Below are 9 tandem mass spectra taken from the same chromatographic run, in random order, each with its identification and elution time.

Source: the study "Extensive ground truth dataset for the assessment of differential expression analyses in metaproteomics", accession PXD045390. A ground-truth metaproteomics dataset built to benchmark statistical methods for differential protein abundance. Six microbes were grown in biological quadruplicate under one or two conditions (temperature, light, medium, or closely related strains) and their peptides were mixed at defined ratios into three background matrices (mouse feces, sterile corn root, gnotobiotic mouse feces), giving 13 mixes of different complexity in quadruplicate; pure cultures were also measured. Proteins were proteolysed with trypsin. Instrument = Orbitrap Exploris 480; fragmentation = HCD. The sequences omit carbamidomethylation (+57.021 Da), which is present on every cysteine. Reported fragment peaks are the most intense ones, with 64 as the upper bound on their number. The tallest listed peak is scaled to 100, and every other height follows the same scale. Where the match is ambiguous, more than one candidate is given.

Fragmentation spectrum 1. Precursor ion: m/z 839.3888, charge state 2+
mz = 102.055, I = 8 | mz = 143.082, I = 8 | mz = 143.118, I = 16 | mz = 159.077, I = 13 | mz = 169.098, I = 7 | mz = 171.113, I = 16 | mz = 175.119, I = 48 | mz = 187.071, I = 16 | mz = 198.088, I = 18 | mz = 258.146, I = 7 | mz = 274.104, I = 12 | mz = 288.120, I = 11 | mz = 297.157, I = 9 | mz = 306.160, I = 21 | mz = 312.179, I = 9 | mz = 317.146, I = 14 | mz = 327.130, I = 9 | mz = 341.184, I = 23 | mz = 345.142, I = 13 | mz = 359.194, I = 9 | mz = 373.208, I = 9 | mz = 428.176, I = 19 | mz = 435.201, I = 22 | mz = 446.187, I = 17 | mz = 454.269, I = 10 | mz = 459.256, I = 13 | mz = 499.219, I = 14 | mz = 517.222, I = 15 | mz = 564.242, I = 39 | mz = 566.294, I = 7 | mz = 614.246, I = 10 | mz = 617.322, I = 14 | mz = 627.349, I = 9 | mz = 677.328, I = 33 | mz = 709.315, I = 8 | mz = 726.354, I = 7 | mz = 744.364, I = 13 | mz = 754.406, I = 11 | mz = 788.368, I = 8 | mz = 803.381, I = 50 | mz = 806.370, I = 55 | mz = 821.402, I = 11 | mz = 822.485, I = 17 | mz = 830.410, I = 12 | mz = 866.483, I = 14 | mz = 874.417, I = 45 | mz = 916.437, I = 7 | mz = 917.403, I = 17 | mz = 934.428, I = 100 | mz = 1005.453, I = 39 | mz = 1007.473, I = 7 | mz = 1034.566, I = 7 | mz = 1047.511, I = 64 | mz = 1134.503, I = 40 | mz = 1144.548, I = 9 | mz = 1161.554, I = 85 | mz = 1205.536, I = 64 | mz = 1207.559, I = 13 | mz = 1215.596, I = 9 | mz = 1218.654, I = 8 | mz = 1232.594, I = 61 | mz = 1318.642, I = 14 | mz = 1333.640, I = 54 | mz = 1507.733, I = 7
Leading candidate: ASGETANLQEIEEMR, probability 99%
Assigned peaks:
  175.12 y1
  306.16 y2
  435.20 y3
  564.24 y4
  677.33 y5
  806.37 y6
  934.43 y7
  1047.51 y8
  1161.55 y9
  1232.59 y10
  1333.64 y11
  159.08 b2
  345.14 b4
  446.19 b5
  517.22 b6
  917.40 y7-NH3
  198.09 b3-H2O
  327.13 b4-H2O
  428.18 b5-H2O
  499.22 b6-H2O
  614.25 b7-NH3
  317.15 a4
  187.07 int. GE
  274.10 int. SGE
  288.12 int. GET
  102.06 imm(E)
Looks chimeric with: AVSTLAEMAGESAFHR [z=2] - b2 171.11, b3 258.15, y2 312.18, b4 359.19, y7 803.38, y8 874.42, y9 1005.45, y10 1134.50, y11 1205.54
Recorded at 79.4 min

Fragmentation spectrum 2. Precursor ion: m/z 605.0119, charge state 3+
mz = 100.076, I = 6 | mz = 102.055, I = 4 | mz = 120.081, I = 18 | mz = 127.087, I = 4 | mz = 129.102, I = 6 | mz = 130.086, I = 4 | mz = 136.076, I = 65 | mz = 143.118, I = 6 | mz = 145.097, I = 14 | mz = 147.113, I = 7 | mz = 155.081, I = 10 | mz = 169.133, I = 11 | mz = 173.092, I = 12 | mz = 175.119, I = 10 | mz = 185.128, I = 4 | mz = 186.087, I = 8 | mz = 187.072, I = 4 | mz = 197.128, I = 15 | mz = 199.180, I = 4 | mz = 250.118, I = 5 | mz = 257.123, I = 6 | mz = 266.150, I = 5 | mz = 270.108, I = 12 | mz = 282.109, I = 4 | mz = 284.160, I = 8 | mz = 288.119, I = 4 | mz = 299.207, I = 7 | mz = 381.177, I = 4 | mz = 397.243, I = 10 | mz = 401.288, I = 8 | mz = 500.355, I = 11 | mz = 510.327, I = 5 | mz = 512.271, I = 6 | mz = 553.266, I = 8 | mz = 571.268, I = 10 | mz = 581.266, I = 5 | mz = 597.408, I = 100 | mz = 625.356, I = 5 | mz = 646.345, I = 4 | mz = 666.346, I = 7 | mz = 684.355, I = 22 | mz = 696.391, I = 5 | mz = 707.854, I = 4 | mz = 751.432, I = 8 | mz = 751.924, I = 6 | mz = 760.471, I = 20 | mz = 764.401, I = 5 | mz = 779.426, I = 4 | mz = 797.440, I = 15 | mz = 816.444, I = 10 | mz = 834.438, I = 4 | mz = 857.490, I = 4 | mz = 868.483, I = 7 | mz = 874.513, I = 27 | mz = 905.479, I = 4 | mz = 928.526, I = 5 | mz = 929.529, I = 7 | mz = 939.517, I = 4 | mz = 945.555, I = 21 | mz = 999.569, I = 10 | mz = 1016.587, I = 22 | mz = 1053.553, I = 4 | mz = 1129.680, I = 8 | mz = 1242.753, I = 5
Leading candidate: ATDPSVLIAANYPVLLR, probability 99%
Assigned peaks:
  175.12 y1
  401.29 y3
  500.36 y4
  597.41 y5
  299.21 y5 2+
  760.47 y6
  874.51 y7
  945.56 y8
  1016.59 y9
  1129.68 y10
  1242.75 y11
  173.09 b2
  288.12 b3
  571.27 b6
  684.36 b7
  797.44 b8
  868.48 b9
  939.52 b10
  1053.55 b11
  857.49 y7-NH3
  928.53 y8-NH3
  999.57 y9-NH3
  155.08 b2-H2O
  270.11 b3-H2O
  553.27 b6-H2O
  666.35 b7-H2O
  779.43 b8-H2O
  145.10 a2
  169.13 int. PV-CO
  185.13 int. IA
  186.09 int. AN
  197.13 int. PV
  257.12 int. AAN
  266.15 int. PSV-H2O
  284.16 int. PSV
  397.24 int. PSVL
  510.33 int. PSVLI
  136.08 imm(Y)
Recorded at 120.0 min

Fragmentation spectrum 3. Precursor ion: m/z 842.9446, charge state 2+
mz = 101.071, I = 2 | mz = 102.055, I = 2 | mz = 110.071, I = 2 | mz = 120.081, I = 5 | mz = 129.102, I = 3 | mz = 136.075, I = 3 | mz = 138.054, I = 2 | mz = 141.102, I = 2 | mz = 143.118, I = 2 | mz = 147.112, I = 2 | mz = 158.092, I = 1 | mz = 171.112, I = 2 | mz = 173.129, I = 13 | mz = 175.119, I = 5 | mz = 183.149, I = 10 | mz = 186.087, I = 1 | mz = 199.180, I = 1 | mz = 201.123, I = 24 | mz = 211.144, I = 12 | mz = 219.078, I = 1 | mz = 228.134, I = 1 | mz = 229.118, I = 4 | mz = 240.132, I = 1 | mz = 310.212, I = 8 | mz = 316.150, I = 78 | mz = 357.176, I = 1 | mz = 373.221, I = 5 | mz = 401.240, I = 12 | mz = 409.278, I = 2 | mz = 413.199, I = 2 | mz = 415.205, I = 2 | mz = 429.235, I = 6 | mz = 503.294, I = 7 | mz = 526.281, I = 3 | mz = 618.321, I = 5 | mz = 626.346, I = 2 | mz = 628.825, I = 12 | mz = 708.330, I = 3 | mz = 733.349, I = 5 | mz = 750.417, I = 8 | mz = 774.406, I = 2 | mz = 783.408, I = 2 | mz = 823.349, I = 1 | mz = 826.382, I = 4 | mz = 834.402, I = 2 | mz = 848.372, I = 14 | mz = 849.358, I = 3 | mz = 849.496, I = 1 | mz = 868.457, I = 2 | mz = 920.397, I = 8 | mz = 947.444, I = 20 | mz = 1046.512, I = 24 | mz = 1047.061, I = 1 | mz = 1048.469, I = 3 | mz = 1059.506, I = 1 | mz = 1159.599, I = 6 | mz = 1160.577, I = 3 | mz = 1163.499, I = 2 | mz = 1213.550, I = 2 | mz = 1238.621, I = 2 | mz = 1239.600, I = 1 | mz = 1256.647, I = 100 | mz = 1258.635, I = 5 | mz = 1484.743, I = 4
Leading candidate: SIDIPIVVDDDGTAVR, probability 99%
Assigned peaks:
  175.12 y1
  503.29 y5
  618.32 y6
  733.35 y7
  848.37 y8
  947.44 y9
  1046.51 y10
  1159.60 y11
  1256.65 y12
  628.83 y12 2+
  1484.74 y14
  201.12 b2
  316.15 b3
  429.24 b4
  526.28 b5
  1239.60 b12
  158.09 y1-NH3
  1238.62 y12-H2O
  173.13 a2
  401.24 a4
  143.12 int. AV-CO
  171.11 int. AV
  183.15 int. IP-CO
  211.14 int. IP
  229.12 int. ID
  310.21 int. PIV
  409.28 int. PIVV
Recorded at 109.6 min

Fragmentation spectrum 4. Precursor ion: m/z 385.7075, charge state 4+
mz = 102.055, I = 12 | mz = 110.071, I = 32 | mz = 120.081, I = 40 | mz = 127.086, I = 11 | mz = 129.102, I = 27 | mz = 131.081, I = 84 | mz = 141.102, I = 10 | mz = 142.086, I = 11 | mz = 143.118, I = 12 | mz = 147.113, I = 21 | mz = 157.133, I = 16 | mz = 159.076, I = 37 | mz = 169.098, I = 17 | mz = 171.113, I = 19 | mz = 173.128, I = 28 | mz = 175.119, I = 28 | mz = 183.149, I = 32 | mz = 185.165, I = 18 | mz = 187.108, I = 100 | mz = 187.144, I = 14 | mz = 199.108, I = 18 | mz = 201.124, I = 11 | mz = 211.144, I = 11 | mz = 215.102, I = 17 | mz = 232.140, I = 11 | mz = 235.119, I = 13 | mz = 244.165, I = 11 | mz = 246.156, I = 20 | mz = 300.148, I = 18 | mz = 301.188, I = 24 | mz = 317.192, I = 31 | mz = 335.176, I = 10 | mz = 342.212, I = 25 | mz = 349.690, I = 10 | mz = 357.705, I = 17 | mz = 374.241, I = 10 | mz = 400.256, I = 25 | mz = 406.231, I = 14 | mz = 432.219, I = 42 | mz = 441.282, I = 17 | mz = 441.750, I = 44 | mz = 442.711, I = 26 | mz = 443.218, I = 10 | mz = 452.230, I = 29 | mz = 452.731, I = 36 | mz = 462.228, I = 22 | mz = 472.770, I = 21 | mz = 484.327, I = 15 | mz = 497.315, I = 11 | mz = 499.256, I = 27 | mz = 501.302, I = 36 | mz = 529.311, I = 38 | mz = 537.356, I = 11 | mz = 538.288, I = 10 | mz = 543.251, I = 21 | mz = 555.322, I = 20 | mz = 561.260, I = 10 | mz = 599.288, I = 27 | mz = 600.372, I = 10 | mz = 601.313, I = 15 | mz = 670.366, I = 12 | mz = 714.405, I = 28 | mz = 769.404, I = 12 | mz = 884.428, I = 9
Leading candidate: LAHAAHLPAPEDAAR, probability 99%
Assigned peaks:
  175.12 y1
  246.16 y2
  317.19 y3
  432.22 y4
  561.26 y5
  601.31 b6
  714.41 b7
  357.71 b7 2+
  406.23 b8 2+
  441.75 b9 2+
  543.25 y5-H2O
  157.13 a2
  102.06 imm(E)
  110.07 imm(H)
Looks chimeric with: KGGVVNVTVGPK [z=3] - y1 147.11, y2 244.17, y3 301.19, b4 342.21, y4 400.26, b5 441.28, y5 501.30, b6 555.32, y6 600.37
Recorded at 45.8 min

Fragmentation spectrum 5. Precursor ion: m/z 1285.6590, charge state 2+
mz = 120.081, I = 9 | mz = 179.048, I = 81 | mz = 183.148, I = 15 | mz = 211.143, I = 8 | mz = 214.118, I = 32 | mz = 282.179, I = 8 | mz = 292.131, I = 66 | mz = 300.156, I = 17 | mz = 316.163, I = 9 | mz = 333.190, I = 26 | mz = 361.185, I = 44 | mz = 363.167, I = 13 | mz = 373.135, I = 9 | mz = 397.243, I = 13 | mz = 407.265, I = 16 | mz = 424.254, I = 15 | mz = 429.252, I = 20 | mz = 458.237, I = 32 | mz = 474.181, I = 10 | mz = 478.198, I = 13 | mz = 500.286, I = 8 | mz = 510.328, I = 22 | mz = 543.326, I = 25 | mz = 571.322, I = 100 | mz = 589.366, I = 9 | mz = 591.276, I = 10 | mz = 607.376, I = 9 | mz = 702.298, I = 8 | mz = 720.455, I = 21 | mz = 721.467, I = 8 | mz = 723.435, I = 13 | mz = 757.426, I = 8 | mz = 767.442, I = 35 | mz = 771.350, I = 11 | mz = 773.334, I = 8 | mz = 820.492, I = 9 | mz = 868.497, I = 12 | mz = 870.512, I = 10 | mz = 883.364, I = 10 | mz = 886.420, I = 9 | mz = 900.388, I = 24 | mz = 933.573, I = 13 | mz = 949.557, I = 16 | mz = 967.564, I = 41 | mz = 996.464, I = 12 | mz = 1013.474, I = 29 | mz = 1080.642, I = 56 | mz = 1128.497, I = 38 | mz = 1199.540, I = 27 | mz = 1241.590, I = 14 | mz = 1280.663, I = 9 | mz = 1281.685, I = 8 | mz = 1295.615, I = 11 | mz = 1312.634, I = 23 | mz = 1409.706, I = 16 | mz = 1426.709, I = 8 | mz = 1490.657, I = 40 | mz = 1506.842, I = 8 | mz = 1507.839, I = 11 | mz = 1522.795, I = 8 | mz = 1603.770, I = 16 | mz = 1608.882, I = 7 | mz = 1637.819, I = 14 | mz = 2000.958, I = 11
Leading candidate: AAAFPIPVTVLPDTLTNEEIDALC, probability 99%
Assigned peaks:
  179.05 y1
  292.13 y2
  363.17 y3
  478.20 y4
  591.28 y5
  1490.66 y13
  214.12 b3
  361.19 b4
  458.24 b5
  571.32 b6
  767.44 b8
  868.50 b9
  967.56 b10
  1080.64 b11
  1506.84 b15
  949.56 b10-H2O
  333.19 a4
  543.33 a6
  183.15 int. PI-CO
  211.14 int. PI
  300.16 int. IDA
  316.16 int. AFP
  373.14 int. NEE
  397.24 int. PVTV
  407.27 int. PIPV
  474.18 int. TNEE
  510.33 int. PVTVL
  607.38 int. PIPVTV
  120.08 imm(F)
  1507.84 b15 iso1
Recorded at 131.7 min

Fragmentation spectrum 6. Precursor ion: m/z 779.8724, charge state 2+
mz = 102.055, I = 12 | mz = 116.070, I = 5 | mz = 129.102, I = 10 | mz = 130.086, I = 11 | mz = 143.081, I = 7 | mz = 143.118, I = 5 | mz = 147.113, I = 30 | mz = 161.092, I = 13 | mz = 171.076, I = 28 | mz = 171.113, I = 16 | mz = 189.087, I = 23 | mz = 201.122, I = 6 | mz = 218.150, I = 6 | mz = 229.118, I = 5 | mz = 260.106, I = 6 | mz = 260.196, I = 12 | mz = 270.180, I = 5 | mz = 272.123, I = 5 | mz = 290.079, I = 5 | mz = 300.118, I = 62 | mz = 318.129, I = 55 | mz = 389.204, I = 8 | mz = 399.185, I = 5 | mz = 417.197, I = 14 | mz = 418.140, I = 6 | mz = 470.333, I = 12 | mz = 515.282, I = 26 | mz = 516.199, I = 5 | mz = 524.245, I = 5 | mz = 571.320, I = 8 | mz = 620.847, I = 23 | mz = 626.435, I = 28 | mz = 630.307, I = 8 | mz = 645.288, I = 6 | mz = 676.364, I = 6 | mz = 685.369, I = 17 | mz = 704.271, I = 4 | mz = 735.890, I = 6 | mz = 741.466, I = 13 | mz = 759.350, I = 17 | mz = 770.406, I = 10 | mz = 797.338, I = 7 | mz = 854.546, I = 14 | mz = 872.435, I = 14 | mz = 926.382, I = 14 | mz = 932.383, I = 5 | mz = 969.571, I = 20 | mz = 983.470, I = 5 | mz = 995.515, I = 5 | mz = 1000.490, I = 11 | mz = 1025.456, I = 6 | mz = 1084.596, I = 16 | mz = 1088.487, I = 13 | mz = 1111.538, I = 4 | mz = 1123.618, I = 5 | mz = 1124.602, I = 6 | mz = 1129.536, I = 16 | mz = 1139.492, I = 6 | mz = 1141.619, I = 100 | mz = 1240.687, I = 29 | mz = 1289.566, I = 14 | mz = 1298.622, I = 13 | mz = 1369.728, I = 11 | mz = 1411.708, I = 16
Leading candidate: VAVCEQIEDPAEAK, probability 99%
Assigned peaks:
  147.11 y1
  218.15 y2
  515.28 y5
  630.31 y6
  759.35 y7
  872.44 y8
  1000.49 y9
  1129.54 y10
  1289.57 y11
  645.29 y11 2+
  171.11 b2
  270.18 b3
  129.10 y1-H2O
  130.09 y1-NH3
  201.12 y2-NH3
  983.47 y9-NH3
  143.12 a2
  272.12 int. AEA
  418.14 int. CEQ
  102.06 imm(E)
Looks chimeric with: STEVGDDIDRPLIK [z=2] - b2 189.09, y2 260.20, b3 318.13, b4 417.20, y4 470.33, y5 626.44, b7 704.27, y7 854.55, b9 932.38, y8 969.57, y9 1084.60, b10 1088.49, y10 1141.62, y11 1240.69, b12 1298.62, y12 1369.73, b13 1411.71
Recorded at 64.8 min

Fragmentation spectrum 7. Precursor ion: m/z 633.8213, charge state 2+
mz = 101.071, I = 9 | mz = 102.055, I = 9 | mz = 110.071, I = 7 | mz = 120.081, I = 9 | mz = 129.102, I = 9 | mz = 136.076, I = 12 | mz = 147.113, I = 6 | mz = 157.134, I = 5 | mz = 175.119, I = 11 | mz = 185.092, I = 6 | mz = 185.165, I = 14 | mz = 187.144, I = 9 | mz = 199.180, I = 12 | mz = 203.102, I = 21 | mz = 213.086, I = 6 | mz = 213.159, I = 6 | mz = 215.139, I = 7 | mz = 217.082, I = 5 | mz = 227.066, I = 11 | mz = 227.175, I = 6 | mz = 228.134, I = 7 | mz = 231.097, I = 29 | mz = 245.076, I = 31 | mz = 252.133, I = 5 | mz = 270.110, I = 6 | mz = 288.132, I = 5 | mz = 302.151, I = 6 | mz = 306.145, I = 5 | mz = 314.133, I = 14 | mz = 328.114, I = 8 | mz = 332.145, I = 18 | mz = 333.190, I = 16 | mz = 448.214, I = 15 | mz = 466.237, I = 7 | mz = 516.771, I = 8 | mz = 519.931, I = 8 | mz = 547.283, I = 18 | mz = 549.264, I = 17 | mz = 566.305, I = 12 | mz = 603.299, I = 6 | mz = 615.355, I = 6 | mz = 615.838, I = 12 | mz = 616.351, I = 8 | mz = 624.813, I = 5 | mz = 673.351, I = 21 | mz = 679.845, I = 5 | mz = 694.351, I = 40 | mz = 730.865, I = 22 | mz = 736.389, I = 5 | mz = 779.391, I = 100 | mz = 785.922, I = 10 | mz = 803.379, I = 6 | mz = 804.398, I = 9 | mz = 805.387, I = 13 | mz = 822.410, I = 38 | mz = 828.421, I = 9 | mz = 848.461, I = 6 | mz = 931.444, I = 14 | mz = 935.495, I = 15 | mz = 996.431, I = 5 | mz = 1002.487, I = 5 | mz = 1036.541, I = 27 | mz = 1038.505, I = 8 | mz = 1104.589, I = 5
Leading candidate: TETLQFVDTGR, probability 99%
Assigned peaks:
  175.12 y1
  333.19 y3
  448.21 y4
  547.28 y5
  694.35 y6
  822.41 y7
  935.50 y8
  1036.54 y9
  231.10 b2
  332.15 b3
  804.40 y7-H2O
  805.39 y7-NH3
  213.09 b2-H2O
  314.13 b3-H2O
  203.10 a2
  624.81 p-H2O 2+
  101.07 imm(Q)
  102.06 imm(E)
  120.08 imm(F)
Recorded at 73.7 min

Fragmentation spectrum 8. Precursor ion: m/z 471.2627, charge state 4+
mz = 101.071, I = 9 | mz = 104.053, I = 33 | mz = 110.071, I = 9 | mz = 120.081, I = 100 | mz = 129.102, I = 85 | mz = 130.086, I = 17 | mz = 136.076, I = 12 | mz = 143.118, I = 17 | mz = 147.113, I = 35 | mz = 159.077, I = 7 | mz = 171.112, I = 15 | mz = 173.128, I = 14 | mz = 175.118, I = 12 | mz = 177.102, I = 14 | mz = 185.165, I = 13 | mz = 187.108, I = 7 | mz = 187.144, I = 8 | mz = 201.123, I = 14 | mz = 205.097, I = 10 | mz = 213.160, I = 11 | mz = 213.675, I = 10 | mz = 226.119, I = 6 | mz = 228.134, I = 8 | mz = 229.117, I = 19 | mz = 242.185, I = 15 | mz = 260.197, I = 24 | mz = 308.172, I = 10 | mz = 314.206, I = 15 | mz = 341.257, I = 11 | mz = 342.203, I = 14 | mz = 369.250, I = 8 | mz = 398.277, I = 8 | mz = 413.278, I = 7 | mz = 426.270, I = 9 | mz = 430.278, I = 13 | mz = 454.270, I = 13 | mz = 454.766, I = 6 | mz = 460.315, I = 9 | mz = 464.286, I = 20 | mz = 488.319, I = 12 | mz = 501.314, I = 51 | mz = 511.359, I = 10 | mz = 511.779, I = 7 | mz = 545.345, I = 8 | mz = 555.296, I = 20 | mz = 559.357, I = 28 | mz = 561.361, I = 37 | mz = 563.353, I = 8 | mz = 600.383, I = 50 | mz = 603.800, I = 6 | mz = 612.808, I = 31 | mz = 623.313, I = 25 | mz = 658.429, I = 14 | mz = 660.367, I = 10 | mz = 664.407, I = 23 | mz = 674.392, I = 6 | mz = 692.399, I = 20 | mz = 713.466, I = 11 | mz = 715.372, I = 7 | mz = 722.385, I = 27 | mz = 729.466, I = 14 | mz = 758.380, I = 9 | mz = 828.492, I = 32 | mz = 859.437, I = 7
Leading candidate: IKVIGFDSDDKTVGFLK, probability 99%
Assigned peaks:
  147.11 y1
  260.20 y2
  464.29 y4
  563.35 y5
  664.41 y6
  454.27 y8 2+
  511.78 y9 2+
  555.30 y10 2+
  612.81 y11 2+
  242.19 b2
  341.26 b3
  511.36 b5
  658.43 b6
  129.10 y1-H2O
  130.09 y1-NH3
  603.80 y11-H2O 2+
  398.28 int. KVIG
  120.08 imm(F)
Looks chimeric with: TLHGVDVMTSILK [z=3] - y4 460.32, y5 561.36, b6 623.31, y6 692.40, b7 722.39
Recorded at 91.4 min

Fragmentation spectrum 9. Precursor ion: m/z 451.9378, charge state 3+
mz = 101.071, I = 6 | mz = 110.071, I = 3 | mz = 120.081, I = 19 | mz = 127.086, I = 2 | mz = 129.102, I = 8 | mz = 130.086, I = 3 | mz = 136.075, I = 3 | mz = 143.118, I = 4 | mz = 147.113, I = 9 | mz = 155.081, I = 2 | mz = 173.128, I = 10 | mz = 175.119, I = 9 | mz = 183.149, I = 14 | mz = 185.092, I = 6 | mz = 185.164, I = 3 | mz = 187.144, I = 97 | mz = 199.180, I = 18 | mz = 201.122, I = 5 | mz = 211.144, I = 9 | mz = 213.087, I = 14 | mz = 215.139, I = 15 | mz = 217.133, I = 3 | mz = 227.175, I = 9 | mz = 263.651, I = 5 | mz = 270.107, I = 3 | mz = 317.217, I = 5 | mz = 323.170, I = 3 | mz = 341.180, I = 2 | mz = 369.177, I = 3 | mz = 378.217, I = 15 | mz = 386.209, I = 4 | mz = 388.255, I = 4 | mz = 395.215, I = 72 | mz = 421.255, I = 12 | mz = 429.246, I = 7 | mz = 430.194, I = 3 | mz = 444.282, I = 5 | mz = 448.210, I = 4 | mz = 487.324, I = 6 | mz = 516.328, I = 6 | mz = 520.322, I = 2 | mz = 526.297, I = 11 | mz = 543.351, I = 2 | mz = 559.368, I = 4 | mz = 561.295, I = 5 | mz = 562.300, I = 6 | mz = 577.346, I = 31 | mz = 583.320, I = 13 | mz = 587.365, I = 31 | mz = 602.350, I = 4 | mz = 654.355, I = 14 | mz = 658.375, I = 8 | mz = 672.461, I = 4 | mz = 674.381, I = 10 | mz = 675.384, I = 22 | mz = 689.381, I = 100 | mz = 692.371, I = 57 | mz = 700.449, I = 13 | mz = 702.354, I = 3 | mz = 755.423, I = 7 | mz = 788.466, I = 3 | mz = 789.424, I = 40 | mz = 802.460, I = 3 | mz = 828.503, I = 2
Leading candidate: RFLVAIAGPPGAGK, probability 99%
Assigned peaks:
  147.11 y1
  429.25 y5
  526.30 y6
  263.65 y6 2+
  583.32 y7
  654.36 y8
  516.33 b4
  587.37 b5
  700.45 b6
  828.50 b8
  129.10 y1-H2O
  130.09 y1-NH3
  559.37 a5
  120.08 imm(F)
Recorded at 74.3 min